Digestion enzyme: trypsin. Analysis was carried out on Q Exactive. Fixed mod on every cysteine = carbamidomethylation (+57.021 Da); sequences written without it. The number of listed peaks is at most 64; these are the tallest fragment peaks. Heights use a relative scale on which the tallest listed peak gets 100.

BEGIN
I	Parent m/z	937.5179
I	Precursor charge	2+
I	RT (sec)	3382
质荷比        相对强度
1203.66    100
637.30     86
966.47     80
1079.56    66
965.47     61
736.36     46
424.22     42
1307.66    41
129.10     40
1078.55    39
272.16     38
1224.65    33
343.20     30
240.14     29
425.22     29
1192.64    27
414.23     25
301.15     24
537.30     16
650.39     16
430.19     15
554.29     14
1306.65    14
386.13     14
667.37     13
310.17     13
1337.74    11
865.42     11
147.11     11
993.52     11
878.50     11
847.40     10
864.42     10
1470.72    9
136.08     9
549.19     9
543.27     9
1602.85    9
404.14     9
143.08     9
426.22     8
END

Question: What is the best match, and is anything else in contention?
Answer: SAIAAEKPIDIDIINYK, 0.99

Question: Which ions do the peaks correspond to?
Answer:
147.11 → y1
310.17 → y2
424.22 → y3
537.30 → y4
650.39 → y5
878.50 → y7
993.52 → y8
1203.66 → y10
272.16 → b3
343.20 → b4
414.23 → b5
543.27 → b6
1224.65 → b12
1337.74 → b13
129.10 → y1-H2O
554.29 → PIDID internal
667.37 → PIDIDI internal
136.08 → Y immonium
Another precursor seems to contribute: DSNSYDIITQVPDSYR, charge 2, m/z 936.94; its peaks: b4 404.14, y3 425.22, y5 637.30, y6 736.36, y7 864.42, y8 965.47, y9 1078.55